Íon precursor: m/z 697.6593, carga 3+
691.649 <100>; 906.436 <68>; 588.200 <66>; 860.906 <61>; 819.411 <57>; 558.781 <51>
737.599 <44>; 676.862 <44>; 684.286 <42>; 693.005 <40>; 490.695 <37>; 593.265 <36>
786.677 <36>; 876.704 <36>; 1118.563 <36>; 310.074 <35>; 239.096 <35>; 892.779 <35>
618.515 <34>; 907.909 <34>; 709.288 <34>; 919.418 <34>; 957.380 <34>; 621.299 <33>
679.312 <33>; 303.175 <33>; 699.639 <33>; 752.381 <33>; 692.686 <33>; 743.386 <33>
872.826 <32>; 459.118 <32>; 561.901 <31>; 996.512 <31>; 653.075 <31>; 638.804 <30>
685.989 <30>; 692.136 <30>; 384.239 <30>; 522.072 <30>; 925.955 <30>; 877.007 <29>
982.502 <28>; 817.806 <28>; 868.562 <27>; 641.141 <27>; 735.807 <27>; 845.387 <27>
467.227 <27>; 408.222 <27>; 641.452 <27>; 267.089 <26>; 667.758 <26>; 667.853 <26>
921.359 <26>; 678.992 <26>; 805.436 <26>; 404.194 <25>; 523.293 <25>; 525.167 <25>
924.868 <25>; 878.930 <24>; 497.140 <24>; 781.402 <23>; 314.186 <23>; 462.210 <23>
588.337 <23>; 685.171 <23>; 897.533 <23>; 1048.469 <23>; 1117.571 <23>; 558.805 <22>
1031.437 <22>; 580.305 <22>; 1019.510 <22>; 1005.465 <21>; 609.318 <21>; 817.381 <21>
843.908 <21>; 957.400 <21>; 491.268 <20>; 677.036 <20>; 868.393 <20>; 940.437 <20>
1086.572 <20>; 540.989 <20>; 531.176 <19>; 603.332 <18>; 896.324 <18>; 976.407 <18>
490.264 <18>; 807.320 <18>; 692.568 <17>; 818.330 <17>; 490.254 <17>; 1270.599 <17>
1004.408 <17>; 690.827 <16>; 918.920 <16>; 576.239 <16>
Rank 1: GPTDC[Carbamidomethyl]GW[Oxidation]GKPISESLESVR (confidence 0.35)
Observed mass: 2089.956 Da
Assignments:
mz,ion
691.649,prec-H2O+++
906.436,y_8
588.200,b_6
860.906,y_15++
819.411,y_7
593.265,b_11++
957.380,b_9-H2O
752.381,y_13++
743.386,y_13-H2O++
735.807,b_14-H2O++
558.805,y_10++
1019.510,y_9
531.176,b_5
603.332,y_5
490.264,y_4

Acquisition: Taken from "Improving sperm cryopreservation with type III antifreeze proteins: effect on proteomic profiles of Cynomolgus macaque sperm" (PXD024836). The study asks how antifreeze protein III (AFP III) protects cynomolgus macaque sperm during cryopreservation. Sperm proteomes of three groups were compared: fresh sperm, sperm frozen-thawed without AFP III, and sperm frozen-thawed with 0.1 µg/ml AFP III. The sample: organism: Macaca fascicularis; material: sperm. The proteins had been digested by trypsin. Instrument | timsTOF Pro.